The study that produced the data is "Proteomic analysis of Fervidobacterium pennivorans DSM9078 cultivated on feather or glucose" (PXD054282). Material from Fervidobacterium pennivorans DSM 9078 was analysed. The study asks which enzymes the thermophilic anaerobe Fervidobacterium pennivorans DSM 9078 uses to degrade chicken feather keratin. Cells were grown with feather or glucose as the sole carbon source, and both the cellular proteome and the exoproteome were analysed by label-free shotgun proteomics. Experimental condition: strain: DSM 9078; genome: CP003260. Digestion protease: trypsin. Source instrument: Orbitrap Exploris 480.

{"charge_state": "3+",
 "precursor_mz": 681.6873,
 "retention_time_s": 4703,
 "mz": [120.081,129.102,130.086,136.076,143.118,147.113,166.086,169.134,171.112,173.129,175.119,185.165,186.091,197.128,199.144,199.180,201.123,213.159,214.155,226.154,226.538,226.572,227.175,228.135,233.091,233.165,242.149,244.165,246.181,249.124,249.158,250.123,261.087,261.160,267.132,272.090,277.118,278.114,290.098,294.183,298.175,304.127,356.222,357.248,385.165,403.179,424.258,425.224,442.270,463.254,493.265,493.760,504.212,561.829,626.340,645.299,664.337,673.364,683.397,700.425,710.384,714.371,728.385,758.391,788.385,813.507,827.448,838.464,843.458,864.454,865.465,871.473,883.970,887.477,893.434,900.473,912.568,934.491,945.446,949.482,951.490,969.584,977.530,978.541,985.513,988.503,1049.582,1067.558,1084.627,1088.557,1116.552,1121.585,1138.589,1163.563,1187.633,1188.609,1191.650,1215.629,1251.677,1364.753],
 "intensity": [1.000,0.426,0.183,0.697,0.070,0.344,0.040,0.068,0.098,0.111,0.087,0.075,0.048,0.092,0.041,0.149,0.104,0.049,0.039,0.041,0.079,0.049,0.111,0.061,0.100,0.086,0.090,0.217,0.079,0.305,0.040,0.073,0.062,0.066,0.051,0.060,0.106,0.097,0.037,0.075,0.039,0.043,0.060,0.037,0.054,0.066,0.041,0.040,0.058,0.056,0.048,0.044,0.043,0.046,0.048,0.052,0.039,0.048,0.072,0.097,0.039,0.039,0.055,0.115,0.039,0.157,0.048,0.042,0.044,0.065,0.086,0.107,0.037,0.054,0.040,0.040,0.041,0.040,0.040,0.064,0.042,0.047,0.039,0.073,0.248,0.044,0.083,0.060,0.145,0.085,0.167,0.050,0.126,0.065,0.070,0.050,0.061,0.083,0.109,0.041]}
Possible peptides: {"FEDSSLILANDKTAIMFK": "99%"}
Theoretical neutral mass: 2042.0394 Da | Mass error: +0.3 ppm | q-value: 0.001 | Source protein: Uncharacterized protein (Ferpe_1996, H9UEV1) | Residues: 74-91
Assignments: 147.113: y1, 294.183: y2, 425.224: y3, 710.384: y6, 1067.558: y9, 1138.589: y10, 1251.677: y11, 626.340: y11^2, 1364.753: y12, 883.970: y16^2, 277.118: b2, 129.102: y1-H2O, 130.086: y1-NH3, 249.124: a2, 290.098: internal DSS, 403.179: internal DSSL, 120.081: immonium F